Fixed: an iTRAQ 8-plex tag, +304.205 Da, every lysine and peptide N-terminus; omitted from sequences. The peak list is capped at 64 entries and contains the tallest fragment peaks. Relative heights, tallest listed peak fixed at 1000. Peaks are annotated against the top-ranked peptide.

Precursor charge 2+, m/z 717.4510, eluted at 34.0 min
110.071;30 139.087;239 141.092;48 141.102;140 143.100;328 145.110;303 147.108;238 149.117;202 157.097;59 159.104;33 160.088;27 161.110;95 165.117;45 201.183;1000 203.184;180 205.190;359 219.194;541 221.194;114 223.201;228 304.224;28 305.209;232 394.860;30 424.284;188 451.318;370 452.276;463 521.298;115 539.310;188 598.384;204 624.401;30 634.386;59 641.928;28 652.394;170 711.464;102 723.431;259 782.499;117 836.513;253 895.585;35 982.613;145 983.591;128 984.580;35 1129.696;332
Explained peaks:
451.318,y(1) +K
598.384,y(2) +F
711.464,y(3) +L
782.499,y(4) +A
895.585,y(5) +L
539.310,b(2) +YA
652.394,b(3) +L
723.431,b(4) +A
836.513,b(5) +L
983.591,b(6) +F
521.298,b(2)-H2O
634.386,b(3)-H2O
624.401,a(3)
305.209,whole tag
Best match: YALALFK [high, 99%]
Mods: only the fixed ones | Calculated mass: 1432.8903 Da | Error: -2.0 ppm | Matched intensity: 29% | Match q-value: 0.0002 | Protein: TBC1 domain family, member 2 (A0A3Q1GKC0) | Protein positions: 833-839

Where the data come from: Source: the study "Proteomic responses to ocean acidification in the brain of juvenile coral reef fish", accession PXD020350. In terms of species, the sample is from Acanthochromis polyacanthus. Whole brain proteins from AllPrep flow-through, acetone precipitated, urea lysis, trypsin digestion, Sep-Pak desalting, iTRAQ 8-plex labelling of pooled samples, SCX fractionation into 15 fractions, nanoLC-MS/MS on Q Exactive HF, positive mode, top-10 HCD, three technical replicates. Recorded for this sample: material: whole brain; time: juvenile, 5 weeks old; extract: protein, tryptic peptides, SCX fractionated; mixed channels: control and elevated CO2 (short-term, long-term, inter-generational) for sensitive and tolerant parental phenotypes. Proteolytic enzyme: trypsin. MS instrument: Q Exactive HF.